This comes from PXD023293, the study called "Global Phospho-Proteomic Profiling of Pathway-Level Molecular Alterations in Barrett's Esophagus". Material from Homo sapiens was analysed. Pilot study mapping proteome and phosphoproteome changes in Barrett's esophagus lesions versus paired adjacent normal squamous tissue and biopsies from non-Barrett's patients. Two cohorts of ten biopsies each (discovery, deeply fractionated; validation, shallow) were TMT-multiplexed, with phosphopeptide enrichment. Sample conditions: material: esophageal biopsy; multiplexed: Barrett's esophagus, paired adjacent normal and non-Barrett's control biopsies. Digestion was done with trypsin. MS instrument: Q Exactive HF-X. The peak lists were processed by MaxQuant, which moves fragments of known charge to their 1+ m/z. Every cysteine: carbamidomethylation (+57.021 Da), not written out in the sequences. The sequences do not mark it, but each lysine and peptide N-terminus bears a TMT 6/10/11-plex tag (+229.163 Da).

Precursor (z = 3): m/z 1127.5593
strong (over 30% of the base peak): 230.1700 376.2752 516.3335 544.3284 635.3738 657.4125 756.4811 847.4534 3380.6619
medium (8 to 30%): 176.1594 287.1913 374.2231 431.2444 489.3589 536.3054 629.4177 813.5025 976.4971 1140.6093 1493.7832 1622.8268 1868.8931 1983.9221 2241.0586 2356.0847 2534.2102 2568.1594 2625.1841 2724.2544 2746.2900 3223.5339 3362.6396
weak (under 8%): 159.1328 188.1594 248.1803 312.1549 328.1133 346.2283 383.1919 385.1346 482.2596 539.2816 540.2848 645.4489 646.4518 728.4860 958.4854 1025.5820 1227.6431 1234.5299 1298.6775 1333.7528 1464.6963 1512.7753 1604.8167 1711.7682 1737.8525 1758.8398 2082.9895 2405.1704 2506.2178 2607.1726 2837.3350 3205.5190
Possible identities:
- GSGIIVGPDDSAVDMDECKEPDVCK - 99%
Formula: C133[13C]12H237N32[15N]3O50S3
Mass error: +0.2 ppm
Intensity explained: 87%
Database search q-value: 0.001
Protein: Fibrillin-1 (FBN1, P35555)
Protein positions: 2114-2138
Termini: one end was not made by the enzyme
Order not fixed by the main ion series: P8-D9, P21-D22
What each peak is: cleaved tag at 230.1700, b1 at 287.1913, int. PDV at 312.1549, int. PDD at 328.1133, a2 at 346.2283, b2 at 374.2231, y1 at 376.2752, int. GPDD at 385.1346, b3 at 431.2444, a4 at 516.3335, y2 at 536.3054, b4 at 544.3284, a5 at 629.4177, y3 at 635.3738, b5 at 657.4125, a6 at 728.4860, b6 at 756.4811, b7 at 813.5025, y5 at 847.4534, y6-H2O at 958.4854, y6 at 976.4971, b9 at 1025.5820, b10 at 1140.6093, b11 at 1227.6431, b12 at 1298.6775, y7 at 1333.7528, y8 at 1493.7832, b14 at 1512.7753, y9-H2O at 1604.8167, y9 at 1622.8268, y10 at 1737.8525, b16 at 1758.8398, y11 at 1868.8931, y12 at 1983.9221, y13 at 2082.9895, y15 at 2241.0586, y16 at 2356.0847, b19 at 2405.1704, a20 at 2506.2178, b20 at 2534.2102, y18 at 2568.1594, y19-H2O at 2607.1726, y19 at 2625.1841, y20 at 2724.2544, b22 at 2746.2900, y21 at 2837.3350, precursor at 3380.6619